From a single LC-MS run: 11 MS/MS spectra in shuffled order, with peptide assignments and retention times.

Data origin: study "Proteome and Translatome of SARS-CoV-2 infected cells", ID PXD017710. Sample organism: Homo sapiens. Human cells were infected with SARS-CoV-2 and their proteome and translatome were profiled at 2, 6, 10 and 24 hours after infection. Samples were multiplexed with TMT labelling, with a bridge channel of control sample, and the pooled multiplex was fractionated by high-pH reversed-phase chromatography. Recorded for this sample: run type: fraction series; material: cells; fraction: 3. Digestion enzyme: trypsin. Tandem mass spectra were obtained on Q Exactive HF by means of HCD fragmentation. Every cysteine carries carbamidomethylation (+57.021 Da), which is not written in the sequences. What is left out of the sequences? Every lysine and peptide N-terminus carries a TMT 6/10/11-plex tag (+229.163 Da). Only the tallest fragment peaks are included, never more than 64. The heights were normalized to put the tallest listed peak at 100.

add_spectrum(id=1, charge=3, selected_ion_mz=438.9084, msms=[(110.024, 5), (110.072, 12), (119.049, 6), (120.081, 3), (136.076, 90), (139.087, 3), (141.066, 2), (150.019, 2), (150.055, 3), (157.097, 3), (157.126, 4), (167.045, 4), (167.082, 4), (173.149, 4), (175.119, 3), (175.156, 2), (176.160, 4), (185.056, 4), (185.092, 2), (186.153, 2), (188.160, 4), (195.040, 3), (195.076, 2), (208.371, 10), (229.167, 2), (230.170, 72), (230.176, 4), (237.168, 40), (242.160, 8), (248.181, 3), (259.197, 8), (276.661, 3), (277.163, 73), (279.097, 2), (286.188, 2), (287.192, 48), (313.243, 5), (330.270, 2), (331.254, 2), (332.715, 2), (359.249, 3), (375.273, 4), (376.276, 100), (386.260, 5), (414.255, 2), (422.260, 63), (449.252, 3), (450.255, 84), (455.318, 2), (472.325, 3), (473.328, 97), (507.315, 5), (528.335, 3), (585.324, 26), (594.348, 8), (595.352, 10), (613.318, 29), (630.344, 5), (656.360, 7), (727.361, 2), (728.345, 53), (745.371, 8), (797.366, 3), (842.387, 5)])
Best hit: GYYDNPK
How sure: 0.99
Could also be: none
What each peak is: 136.076 [Y immonium] | 230.170 [whole tag] | 237.168 [y2^2+] | 259.197 [a1] | 279.097 [internal-YD] | 287.192 [b1] | 359.249 [y1-NH3] | 376.276 [y1] | 422.260 [a2] | 450.255 [b2] | 455.318 [y2-H2O] | 473.328 [y2] | 585.324 [a3] | 613.318 [b3] | 728.345 [b4] | 842.387 [b5]
RT (min): 29.5

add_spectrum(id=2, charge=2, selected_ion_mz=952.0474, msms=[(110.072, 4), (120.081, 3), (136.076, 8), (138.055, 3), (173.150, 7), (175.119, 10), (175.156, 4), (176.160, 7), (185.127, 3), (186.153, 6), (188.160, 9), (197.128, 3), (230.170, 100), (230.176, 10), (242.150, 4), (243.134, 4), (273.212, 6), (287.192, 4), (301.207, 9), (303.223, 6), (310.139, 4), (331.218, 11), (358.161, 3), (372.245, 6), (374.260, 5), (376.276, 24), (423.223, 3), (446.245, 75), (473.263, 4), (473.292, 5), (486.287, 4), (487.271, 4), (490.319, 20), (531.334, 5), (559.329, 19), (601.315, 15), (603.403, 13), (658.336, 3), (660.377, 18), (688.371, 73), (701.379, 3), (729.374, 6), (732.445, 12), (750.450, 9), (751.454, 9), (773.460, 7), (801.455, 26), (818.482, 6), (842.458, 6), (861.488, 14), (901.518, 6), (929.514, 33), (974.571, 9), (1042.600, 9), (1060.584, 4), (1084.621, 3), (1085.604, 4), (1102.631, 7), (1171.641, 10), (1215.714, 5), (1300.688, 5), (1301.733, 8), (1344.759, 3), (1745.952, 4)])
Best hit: TDLEIQIEELNK
How sure: 0.99
Could also be: none
What each peak is: 230.170 [whole tag] | 242.150 [internal-IQ] | 243.134 [internal-LE] | 303.223 [a1] | 331.218 [b1] | 358.161 [internal-DLE] | 376.276 [y1] | 446.245 [b2] | 473.292 [y2-NH3] | 490.319 [y2] | 531.334 [a3] | 559.329 [b3] | 603.403 [y3] | 660.377 [a4] | 688.371 [b4] | 732.445 [y4] | 773.460 [a5] | 801.455 [b5] | 861.488 [y5] | 901.518 [a6] | 929.514 [b6] | 974.571 [y6] | 1042.600 [b7] | 1084.621 [y7-H2O] | 1085.604 [y7-NH3] | 1102.631 [y7] | 1171.641 [b8] | 1215.714 [y8] | 1300.688 [b9] | 1344.759 [y9]
RT (min): 103.1

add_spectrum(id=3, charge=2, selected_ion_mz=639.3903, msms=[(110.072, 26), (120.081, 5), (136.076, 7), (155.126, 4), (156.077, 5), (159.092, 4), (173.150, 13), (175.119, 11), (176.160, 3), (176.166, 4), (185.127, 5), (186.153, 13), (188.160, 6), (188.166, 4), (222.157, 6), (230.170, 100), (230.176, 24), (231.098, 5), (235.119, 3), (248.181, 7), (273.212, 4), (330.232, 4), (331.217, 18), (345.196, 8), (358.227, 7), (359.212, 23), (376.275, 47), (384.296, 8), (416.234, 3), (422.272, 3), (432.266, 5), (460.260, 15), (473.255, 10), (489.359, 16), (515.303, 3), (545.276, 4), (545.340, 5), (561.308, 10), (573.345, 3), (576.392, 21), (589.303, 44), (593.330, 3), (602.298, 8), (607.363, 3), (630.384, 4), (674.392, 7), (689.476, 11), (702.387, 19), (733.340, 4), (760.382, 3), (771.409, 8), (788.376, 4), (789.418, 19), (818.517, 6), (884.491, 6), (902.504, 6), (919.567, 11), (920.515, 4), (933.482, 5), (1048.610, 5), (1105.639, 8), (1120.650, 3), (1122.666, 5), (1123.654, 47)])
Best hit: ETEISLK
How sure: 0.95
Could also be: none
What each peak is: 230.170 [whole tag] | 231.098 [internal-TE] | 331.217 [a1] | 359.212 [b1] | 376.275 [y1] | 432.266 [a2] | 460.260 [b2] | 489.359 [y2] | 561.308 [a3] | 576.392 [y3] | 589.303 [b3] | 630.384 [precursor-H2O^2+] | 674.392 [a4] | 689.476 [y4] | 702.387 [b4] | 771.409 [b5-H2O] | 789.418 [b5] | 818.517 [y5] | 884.491 [b6-H2O] | 902.504 [b6] | 919.567 [y6]
RT (min): 54.0

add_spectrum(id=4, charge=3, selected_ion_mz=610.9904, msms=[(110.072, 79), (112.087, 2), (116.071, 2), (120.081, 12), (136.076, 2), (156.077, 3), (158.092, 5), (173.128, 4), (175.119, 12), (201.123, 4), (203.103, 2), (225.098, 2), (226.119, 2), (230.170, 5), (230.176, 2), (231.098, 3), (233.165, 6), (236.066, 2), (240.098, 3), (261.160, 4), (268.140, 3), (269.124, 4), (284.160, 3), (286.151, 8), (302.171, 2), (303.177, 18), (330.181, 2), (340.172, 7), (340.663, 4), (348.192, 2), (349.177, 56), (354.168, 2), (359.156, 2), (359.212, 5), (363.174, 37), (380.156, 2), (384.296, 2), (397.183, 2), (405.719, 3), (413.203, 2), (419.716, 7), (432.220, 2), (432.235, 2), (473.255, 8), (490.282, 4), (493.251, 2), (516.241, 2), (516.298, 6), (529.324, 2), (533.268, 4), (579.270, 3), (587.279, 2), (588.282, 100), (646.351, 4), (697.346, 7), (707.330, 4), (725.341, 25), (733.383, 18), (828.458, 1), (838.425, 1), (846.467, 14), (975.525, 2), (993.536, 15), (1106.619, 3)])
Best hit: ENDHLFLSLTEQR
How sure: 0.99
Could also be: none
What each peak is: 110.072 [H immonium] | 112.087 [R-NH3 immonium] | 120.081 [F immonium] | 158.092 [y1-NH3] | 173.128 [internal-LS-CO] | 175.119 [y1] | 201.123 [internal-LS] | 203.103 [internal-TE-CO] | 230.170 [whole tag] | 231.098 [internal-TE] | 233.165 [internal-LF-CO] | 261.160 [internal-LF] | 284.160 [internal-SLT-H2O] | 286.151 [y2-NH3] | 302.171 [internal-SLT] | 303.177 [y2] | 330.181 [internal-FLS-H2O] | 348.192 [internal-FLS] | 354.168 [b4-H2O^2+] | 359.156 [internal-TEQ] | 359.212 [b1] | 363.174 [b4^2+] | 419.716 [b5^2+] | 432.220 [y3] | 473.255 [b2] | 493.251 [b6^2+] | 516.241 [y4-NH3] | 533.268 [y4] | 588.282 [b3] | 646.351 [y5] | 697.346 [a4] | 707.330 [b4-H2O] | 725.341 [b4] | 733.383 [y6] | 828.458 [y7-H2O] | 838.425 [b5] | 846.467 [y7] | 975.525 [y8-H2O] | 993.536 [y8] | 1106.619 [y9]
RT (min): 74.2

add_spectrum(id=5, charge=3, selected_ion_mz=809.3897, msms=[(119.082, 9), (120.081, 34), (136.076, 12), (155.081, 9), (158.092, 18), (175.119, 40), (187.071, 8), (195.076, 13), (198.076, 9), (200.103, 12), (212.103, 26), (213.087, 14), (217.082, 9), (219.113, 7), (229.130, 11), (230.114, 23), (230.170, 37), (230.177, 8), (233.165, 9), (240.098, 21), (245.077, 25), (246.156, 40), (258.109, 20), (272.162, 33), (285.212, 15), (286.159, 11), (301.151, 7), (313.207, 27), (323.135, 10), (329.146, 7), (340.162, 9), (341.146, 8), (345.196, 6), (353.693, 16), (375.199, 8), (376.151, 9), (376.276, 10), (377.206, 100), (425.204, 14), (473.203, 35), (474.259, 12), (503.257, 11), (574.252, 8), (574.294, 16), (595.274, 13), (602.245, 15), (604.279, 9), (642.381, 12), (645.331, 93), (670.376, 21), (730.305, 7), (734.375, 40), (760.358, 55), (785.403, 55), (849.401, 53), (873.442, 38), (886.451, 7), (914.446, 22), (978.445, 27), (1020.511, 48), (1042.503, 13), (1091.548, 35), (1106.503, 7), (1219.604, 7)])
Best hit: M(+15.99)PPYDEQTQAFIDAAQEAR
How sure: 0.99
Could also be: none
What each peak is: 120.081 [F immonium] | 136.076 [Y immonium] | 158.092 [y1-NH3] | 175.119 [y1] | 187.071 [internal-DA] | 200.103 [internal-QA] | 212.103 [internal-QT-H2O] | 217.082 [internal-DE-CO] | 219.113 [internal-AF] | 229.130 [y2-NH3] | 230.114 [internal-QT] | 230.170 [whole tag] | 240.098 [internal-EQ-H2O] | 245.077 [internal-DE] | 246.156 [y2] | 258.109 [internal-EQ] | 301.151 [internal-TQA] | 329.146 [internal-AQE] | 375.199 [y3] | 376.151 [internal-PYD] | 377.206 [b1] | 473.203 [internal-PPYD] | 474.259 [b2] | 503.257 [y4] | 574.294 [y5] | 602.245 [internal-PPYDE] | 645.331 [y6] | 670.376 [b4-CH4SO] | 730.305 [internal-PPYDEQ] | 734.375 [b4] | 760.358 [y7] | 785.403 [b5-CH4SO] | 849.401 [b5] | 873.442 [y8] | 914.446 [b6-CH4SO] | 978.445 [b6] | 1020.511 [y9] | 1042.503 [b7-CH4SO] | 1091.548 [y10] | 1106.503 [b7] | 1219.604 [y11]
RT (min): 90.4

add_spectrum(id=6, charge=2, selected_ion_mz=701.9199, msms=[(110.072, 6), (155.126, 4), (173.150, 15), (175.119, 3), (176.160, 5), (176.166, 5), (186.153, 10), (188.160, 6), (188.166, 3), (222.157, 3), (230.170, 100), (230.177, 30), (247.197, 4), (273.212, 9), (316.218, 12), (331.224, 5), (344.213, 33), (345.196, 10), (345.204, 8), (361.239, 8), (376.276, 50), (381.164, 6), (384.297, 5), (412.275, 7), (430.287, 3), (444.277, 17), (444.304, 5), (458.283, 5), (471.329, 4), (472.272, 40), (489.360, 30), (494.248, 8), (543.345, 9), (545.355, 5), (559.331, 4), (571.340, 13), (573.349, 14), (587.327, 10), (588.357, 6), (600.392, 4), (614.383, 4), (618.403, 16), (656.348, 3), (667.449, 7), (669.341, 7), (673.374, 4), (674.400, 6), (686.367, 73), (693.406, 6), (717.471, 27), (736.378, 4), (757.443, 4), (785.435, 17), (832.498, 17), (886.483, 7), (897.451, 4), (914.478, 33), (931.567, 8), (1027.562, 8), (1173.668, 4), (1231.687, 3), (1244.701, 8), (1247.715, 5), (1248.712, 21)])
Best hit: NQVDVEIK
How sure: 0.99
Could also be: none
What each peak is: 230.170 [whole tag] | 316.218 [a1] | 344.213 [b1] | 376.276 [y1] | 444.277 [a2] | 472.272 [b2] | 489.360 [y2] | 543.345 [a3] | 571.340 [b3] | 600.392 [y3-H2O] | 618.403 [y3] | 669.341 [b4-NH3] | 686.367 [b4] | 693.406 [precursor-NH3^2+] | 717.471 [y4] | 757.443 [a5] | 785.435 [b5] | 832.498 [y5] | 886.483 [a6] | 897.451 [b6-NH3] | 914.478 [b6] | 931.567 [y6] | 1027.562 [b7]
RT (min): 51.5

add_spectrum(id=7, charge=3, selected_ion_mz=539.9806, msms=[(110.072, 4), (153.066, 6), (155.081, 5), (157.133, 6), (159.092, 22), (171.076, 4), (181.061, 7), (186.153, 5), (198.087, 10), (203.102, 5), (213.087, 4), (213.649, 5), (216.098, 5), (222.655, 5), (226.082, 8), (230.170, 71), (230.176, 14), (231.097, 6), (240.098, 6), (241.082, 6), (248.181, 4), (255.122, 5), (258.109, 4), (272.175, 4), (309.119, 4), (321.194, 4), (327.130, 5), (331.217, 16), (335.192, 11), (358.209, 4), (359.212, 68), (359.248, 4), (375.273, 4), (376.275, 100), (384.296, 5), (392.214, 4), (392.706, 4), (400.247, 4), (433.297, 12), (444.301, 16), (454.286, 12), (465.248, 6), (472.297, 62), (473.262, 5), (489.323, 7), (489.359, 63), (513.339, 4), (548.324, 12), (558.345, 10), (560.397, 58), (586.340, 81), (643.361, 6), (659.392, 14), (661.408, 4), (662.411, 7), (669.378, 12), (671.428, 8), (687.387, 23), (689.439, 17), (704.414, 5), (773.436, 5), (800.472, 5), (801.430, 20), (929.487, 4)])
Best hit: EINTNQEALK
How sure: 0.99
Could also be: none
What each peak is: 198.087 [internal-NT-H2O] | 216.098 [internal-NT] | 230.170 [whole tag] | 240.098 [internal-QE-H2O] | 258.109 [internal-QE] | 331.217 [a1] | 359.212 [b1] | 359.248 [y1-NH3] | 376.275 [y1] | 400.247 [y5-H2O^2+] | 444.301 [a2] | 454.286 [b2-H2O] | 472.297 [b2] | 489.359 [y2] | 558.345 [a3] | 560.397 [y3] | 586.340 [b3] | 659.392 [a4] | 669.378 [b4-H2O] | 671.428 [y4-H2O] | 687.387 [b4] | 689.439 [y4] | 773.436 [a5] | 800.472 [y5-NH3] | 801.430 [b5] | 929.487 [b6]
RT (min): 45.3

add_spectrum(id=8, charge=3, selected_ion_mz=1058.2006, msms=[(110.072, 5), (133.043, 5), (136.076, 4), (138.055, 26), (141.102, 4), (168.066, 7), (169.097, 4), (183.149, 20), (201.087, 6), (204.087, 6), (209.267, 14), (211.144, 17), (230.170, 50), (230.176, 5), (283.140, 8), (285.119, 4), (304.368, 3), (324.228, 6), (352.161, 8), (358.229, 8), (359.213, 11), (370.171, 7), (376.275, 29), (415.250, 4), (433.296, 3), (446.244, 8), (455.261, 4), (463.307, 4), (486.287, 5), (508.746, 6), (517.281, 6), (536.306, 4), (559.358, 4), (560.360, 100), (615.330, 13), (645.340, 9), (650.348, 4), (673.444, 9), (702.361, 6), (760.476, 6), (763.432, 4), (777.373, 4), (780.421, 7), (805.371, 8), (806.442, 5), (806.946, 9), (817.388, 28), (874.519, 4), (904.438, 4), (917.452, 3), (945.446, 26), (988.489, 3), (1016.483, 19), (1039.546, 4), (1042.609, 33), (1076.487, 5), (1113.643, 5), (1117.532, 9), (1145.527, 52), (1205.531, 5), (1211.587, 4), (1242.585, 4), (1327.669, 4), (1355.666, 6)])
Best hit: QGAESDQAEPIICSSGAEAPANSLPSK
How sure: 0.99
Could also be: none
What each peak is: 133.043 [C(cam) immonium] | 141.102 [internal-AP-CO] | 169.097 [internal-AP] | 183.149 [internal-PI-CO] | 201.087 [internal-AE] | 211.144 [internal-PI] | 230.170 [whole tag] | 283.140 [internal-PAN] | 324.228 [internal-PII] | 358.229 [b1] | 370.171 [internal-PANS] | 376.275 [y1] | 415.250 [b2] | 463.307 [y2] | 486.287 [b3] | 560.360 [y3] | 615.330 [b4] | 673.444 [y4] | 702.361 [b5] | 760.476 [y5] | 817.388 [b6] | 874.519 [y6] | 917.452 [a7] | 945.446 [b7] | 988.489 [a8] | 1016.483 [b8] | 1042.609 [y8] | 1113.643 [y9] | 1117.532 [a9] | 1145.527 [b9] | 1242.585 [b10] | 1327.669 [a11] | 1355.666 [b11]
RT (min): 76.0

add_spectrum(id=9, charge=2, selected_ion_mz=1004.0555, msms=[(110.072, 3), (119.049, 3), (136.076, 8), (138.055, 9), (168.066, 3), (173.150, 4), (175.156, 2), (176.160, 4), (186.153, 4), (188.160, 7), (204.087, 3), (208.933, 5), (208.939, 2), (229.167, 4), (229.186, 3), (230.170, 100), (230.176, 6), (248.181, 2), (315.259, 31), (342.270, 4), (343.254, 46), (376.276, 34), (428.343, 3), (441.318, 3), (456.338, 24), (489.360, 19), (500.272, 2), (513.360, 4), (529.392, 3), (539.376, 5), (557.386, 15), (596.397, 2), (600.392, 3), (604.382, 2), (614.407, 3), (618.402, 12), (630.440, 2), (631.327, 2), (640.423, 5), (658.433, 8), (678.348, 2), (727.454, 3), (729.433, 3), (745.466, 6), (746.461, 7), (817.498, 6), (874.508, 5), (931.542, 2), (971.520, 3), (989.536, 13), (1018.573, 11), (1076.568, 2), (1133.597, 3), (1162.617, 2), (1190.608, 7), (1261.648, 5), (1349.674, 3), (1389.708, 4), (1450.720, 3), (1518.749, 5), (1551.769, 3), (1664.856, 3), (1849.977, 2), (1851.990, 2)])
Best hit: ILTTSEDSNAQEIK
How sure: 0.99
Could also be: none
What each peak is: 230.170 [whole tag] | 315.259 [a1] | 343.254 [b1] | 376.276 [y1] | 428.343 [a2] | 456.338 [b2] | 489.360 [y2] | 529.392 [a3] | 539.376 [b3-H2O] | 557.386 [b3] | 600.392 [y3-H2O] | 618.402 [y3] | 630.440 [a4] | 640.423 [b4-H2O] | 658.433 [b4] | 727.454 [b5-H2O] | 729.433 [y4-NH3] | 745.466 [b5] | 746.461 [y4] | 817.498 [y5] | 874.508 [b6] | 931.542 [y6] | 971.520 [b7-H2O] | 989.536 [b7] | 1018.573 [y7] | 1076.568 [b8] | 1133.597 [y8] | 1162.617 [a9] | 1190.608 [b9] | 1261.648 [b10] | 1349.674 [y10] | 1389.708 [b11] | 1450.720 [y11] | 1518.749 [b12] | 1551.769 [y12] | 1664.856 [y13]
RT (min): 66.4

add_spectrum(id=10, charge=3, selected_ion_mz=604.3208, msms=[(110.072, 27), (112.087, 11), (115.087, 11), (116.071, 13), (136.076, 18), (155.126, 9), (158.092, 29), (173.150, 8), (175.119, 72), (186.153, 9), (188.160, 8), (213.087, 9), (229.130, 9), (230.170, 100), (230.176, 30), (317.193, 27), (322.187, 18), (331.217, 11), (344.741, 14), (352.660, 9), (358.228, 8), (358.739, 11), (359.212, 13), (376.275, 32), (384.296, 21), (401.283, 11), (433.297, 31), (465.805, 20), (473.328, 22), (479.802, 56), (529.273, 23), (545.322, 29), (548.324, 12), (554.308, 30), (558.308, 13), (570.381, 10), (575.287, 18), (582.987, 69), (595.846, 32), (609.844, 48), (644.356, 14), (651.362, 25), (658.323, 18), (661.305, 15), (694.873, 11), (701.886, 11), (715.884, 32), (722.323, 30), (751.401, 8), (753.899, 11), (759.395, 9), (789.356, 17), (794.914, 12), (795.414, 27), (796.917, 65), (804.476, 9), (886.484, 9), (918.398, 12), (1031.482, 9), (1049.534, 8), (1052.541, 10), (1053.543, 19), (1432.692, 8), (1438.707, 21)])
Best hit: EKLEMEM(+15.99)EAAR
How sure: 0.99
Could also be: none
What each peak is: 112.087 [R-NH3 immonium] | 158.092 [y1-NH3] | 175.119 [y1] | 229.130 [y2-NH3] | 230.170 [whole tag] | 317.193 [y3] | 331.217 [a1] | 358.739 [b2^2+] | 359.212 [b1] | 479.802 [b4^2+] | 529.273 [y5-CH4SO] | 545.322 [b5^2+] | 582.987 [precursor-CH4SO^3+] | 609.844 [b6^2+] | 789.356 [y7-CH4SO] | 918.398 [y8-CH4SO] | 1031.482 [y9-CH4SO]
RT (min): 35.5

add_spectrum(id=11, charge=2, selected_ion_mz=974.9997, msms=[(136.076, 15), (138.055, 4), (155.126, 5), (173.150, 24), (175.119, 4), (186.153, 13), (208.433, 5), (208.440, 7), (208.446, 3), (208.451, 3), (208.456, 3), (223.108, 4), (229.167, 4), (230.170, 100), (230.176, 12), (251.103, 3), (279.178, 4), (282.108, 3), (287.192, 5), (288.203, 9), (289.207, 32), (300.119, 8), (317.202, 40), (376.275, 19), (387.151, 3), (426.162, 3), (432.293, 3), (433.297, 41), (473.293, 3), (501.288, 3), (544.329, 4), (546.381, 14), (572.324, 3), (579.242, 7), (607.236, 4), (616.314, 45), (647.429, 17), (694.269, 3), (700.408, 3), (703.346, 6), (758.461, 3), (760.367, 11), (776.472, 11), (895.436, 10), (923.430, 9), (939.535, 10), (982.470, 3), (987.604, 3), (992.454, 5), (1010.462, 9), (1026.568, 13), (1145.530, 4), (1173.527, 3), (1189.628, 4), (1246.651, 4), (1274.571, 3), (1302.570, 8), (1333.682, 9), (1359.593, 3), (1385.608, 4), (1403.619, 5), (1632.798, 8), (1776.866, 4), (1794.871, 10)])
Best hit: SPSDSGYSYETIGK
How sure: 0.99
Could also be: none
What each peak is: 136.076 [Y immonium] | 223.108 [internal-YS-CO] | 230.170 [whole tag] | 251.103 [internal-YS] | 282.108 [internal-PSD-H2O] | 289.207 [a1] | 300.119 [internal-PSD] | 317.202 [b1] | 376.275 [y1] | 387.151 [internal-PSDS] | 433.297 [y2] | 473.293 [a3] | 501.288 [b3] | 546.381 [y3] | 607.236 [internal-PSDSGY] | 616.314 [b4] | 647.429 [y4] | 703.346 [b5] | 758.461 [y5-H2O] | 760.367 [b6] | 776.472 [y5] | 895.436 [a7] | 923.430 [b7] | 939.535 [y6] | 982.470 [a8] | 992.454 [b8-H2O] | 1010.462 [b8] | 1026.568 [y7] | 1145.530 [a9] | 1173.527 [b9] | 1189.628 [y8] | 1246.651 [y9] | 1274.571 [a10] | 1302.570 [b10] | 1333.682 [y10] | 1385.608 [b11-H2O] | 1403.619 [b11] | 1632.798 [y13]
RT (min): 58.0